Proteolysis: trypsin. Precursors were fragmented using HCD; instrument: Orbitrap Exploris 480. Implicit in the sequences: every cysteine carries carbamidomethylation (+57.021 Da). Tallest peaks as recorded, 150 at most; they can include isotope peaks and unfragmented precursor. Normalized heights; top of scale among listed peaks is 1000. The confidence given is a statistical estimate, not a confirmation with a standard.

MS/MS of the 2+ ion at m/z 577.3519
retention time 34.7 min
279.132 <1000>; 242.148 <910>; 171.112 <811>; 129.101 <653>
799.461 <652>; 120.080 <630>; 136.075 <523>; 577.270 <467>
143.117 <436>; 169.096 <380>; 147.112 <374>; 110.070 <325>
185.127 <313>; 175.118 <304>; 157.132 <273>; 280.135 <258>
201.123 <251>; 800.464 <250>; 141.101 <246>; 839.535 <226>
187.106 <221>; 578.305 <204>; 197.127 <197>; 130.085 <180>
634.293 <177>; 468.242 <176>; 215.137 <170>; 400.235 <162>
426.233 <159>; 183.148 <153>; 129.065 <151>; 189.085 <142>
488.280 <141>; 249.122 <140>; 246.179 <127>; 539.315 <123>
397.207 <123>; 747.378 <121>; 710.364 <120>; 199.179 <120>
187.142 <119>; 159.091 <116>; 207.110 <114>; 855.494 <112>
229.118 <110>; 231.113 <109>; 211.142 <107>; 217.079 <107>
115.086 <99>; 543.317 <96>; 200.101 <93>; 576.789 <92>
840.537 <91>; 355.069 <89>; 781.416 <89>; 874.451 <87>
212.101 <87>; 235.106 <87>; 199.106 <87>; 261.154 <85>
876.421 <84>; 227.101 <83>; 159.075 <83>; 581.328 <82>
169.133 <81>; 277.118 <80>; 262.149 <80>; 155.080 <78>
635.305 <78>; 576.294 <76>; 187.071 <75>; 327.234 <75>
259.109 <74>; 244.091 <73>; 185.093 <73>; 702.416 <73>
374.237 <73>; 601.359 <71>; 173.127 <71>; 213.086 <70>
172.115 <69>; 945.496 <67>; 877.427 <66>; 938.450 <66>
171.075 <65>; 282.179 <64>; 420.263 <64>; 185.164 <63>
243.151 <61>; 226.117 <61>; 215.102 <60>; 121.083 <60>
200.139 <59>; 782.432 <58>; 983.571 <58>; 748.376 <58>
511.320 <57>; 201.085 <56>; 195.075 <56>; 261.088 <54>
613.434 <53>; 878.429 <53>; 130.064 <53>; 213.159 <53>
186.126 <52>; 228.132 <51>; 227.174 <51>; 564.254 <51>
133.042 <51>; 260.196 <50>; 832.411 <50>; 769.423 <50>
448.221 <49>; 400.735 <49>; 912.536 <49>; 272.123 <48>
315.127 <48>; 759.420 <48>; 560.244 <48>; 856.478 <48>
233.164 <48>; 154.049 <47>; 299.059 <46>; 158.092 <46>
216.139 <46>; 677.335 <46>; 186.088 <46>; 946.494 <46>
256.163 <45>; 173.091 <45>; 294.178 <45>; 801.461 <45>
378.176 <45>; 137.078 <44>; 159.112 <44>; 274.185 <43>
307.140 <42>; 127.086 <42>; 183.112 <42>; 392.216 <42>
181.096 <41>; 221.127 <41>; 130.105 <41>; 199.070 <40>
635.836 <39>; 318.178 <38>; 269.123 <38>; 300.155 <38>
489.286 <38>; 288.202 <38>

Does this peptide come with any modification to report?
No modifications to list.

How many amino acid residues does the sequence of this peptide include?
Number of residues: 12.

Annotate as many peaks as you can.
147.112: y1
261.154: y3
374.237: y4
488.280: y5
601.359: y6
702.416: y7
799.461: y8
400.235: y8^2+
171.112: b2
242.148: b3
129.101: y1-H2O
130.085: y1-NH3
187.106: y2-NH3
782.432: y8-NH3
143.117: a2
228.132: internal IGG
256.163: internal AAL
282.179: internal ALP
426.233: internal PTIN
539.315: internal PTINI
130.105: y1-H2O M+1
172.115: b2 M+1
243.151: b3 M+1
400.735: y8^2+ M+1
489.286: y5 M+1
800.464: y8 M+1
801.461: y8 M+2

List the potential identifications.
VAALPTINIGGK, high

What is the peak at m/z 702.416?
m/z 702.416 = y7; the last 7 residues (TINIGGK), charge 1+.

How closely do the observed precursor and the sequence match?
Against the calculated m/z of 577.3506, the error is +2.2 ppm.

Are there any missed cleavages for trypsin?
No, none.